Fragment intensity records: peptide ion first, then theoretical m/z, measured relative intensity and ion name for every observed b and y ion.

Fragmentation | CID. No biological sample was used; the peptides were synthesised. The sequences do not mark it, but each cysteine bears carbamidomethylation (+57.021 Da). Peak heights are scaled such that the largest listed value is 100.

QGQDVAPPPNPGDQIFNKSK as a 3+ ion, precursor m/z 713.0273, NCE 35
* (769.902 100) <y14++>
* (805.420 80) <y15++>
* (854.954 12) <y16++>
* (912.468 11) <y17++>
* (599.278 7) <b6>
* (567.301 6) <y10++>
* (528.241 5) <b5>
* (721.375 4) <y13++>
* (976.497 2) <y18++>
* (1133.595 2) <y10>
* (864.494 2) <y7>
* (314.146 1) <b3>
* (623.351 1) <y5>
* (672.849 1) <y12++>
* (429.173 1) <b4>
* (432.751 1) <y7++>
* (624.323 1) <y11++>
* (995.984 1) <b19++>
* (696.331 1) <b7>
* (1005.008 1) <y19++>
* (736.435 1) <y6>
* (476.283 1) <y4>
* (1344.691 1) <y12>
* (234.145 1) <y2>
* (1036.542 1) <y9>
* (1441.743 1) <y13>
* (1273.581 1) <b13>
* (518.775 1) <y9++>
* (979.521 1) <y8>
* (793.384 1) <b8>
* (1247.638 1) <y11>
* (362.240 1) <y3>
* (312.179 1) <y5++>
* (952.469 1) <b18++>
* (368.721 1) <y6++>
* (490.264 1) <y8++>
* (1538.796 1) <y14>

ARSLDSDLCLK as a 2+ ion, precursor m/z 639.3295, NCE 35
* (745.348 100) <b7>
* (533.312 79) <y4>
* (543.289 70) <b5>
* (735.371 58) <y6>
* (1018.462 33) <b9>
* (1131.546 28) <b10>
* (858.432 22) <b8>
* (630.321 21) <b6>
* (420.228 15) <y3>
* (1050.514 10) <y9>
* (260.197 9) <y2>
* (850.398 6) <y7>
* (429.719 4) <b8++>
* (509.735 4) <b9++>
* (648.339 3) <y5>
* (963.482 3) <y8>
* (428.262 3) <b4>
* (315.178 2) <b3>
* (315.664 2) <b6++>
* (228.146 2) <b2>
* (603.811 1) <y10++>
* (566.277 1) <b10++>
* (373.177 1) <b7++>
* (368.189 1) <y6++>

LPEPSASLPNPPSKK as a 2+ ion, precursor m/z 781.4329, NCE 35
* (611.843 100) <y12++>
* (1222.679 53) <y12>
* (767.441 52) <y7>
* (724.891 51) <y14++>
* (556.345 40) <y5>
* (1006.520 29) <b10>
* (892.477 25) <b9>
* (967.557 20) <y9>
* (676.364 17) <y13++>
* (795.425 11) <b8>
* (340.187 11) <b3>
* (1415.753 11) <b14>
* (682.341 11) <b7>
* (1351.722 11) <y13>
* (670.388 9) <y6>
* (880.525 9) <y8>
* (524.271 9) <b5>
* (708.380 8) <b14++>
* (563.317 8) <y11++>
* (1038.594 8) <y10>
* (1125.626 6) <y11>
* (595.309 6) <b6>
* (459.293 6) <y4>
* (1103.573 5) <b11>
* (1287.658 5) <b13>
* (384.224 2) <y7++>
* (1200.626 2) <b12>
* (275.208 1) <y2>
* (484.282 1) <y9++>
* (362.240 1) <y3>
* (437.239 1) <b4>
* (1448.774 1) <y14>

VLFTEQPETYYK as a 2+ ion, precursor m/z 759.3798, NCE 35
* (800.383 100) <y6>
* (653.304 89) <y10++>
* (928.441 43) <y7>
* (718.377 34) <b6>
* (1158.531 32) <y9>
* (1305.600 26) <y10>
* (1057.484 24) <y8>
* (590.318 14) <b5>
* (473.239 11) <y3>
* (574.287 8) <y4>
* (360.228 7) <b3>
* (310.176 6) <y2>
* (1045.520 6) <b9>
* (709.846 6) <y11++>
* (1208.583 5) <b10>
* (461.276 5) <b4>
* (1371.647 5) <b11>
* (944.472 3) <b8>
* (703.330 2) <y5>
* (529.245 2) <y8++>
* (579.769 1) <y9++>
* (400.695 1) <y6++>
* (815.430 1) <b7>
* (213.160 1) <b2>
* (1418.684 1) <y11>
* (464.724 1) <y7++>

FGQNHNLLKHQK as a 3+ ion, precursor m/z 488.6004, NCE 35
* (658.863 100) <y11++>
* (659.344 100) <b11++>
* (566.323 45) <y9++>
* (630.352 22) <y10++>
* (540.325 15) <y4>
* (412.230 15) <y3>
* (205.097 10) <b2>
* (595.315 9) <b10++>
* (383.750 9) <y6++>
* (653.409 8) <y5>
* (509.301 8) <y8++>
* (924.469 7) <b8>
* (440.772 6) <y7++>
* (275.171 5) <y2>
* (811.385 5) <b7>
* (333.156 4) <b3>
* (406.196 3) <b7++>
* (526.785 3) <b9++>
* (584.258 3) <b5>
* (327.208 3) <y5++>
* (447.199 3) <b4>
* (1052.564 2) <b9>
* (349.654 2) <b6++>
* (698.300 2) <b6>
* (462.738 2) <b8++>
* (766.493 2) <y6>
* (880.536 1) <y7>
* (147.113 1) <y1>
* (270.666 1) <y4++>
* (292.632 1) <b5++>
* (1017.595 1) <y8>
* (1189.623 1) <b10>
* (138.089 1) <y2++>

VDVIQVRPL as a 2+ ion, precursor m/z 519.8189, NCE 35
* (612.383 100) <y5>
* (810.483 75) <b7>
* (725.467 72) <y6>
* (484.324 71) <y4>
* (385.256 46) <y3>
* (229.155 37) <y2>
* (555.314 31) <b5>
* (314.171 29) <b3>
* (427.255 27) <b4>
* (654.382 21) <b6>
* (824.535 19) <y7>
* (412.771 19) <y7++>
* (454.272 15) <b8++>
* (470.285 12) <y8++>
* (215.103 10) <b2>
* (363.237 9) <y6++>
* (939.562 7) <y8>
* (907.536 6) <b8>
* (306.695 3) <y5++>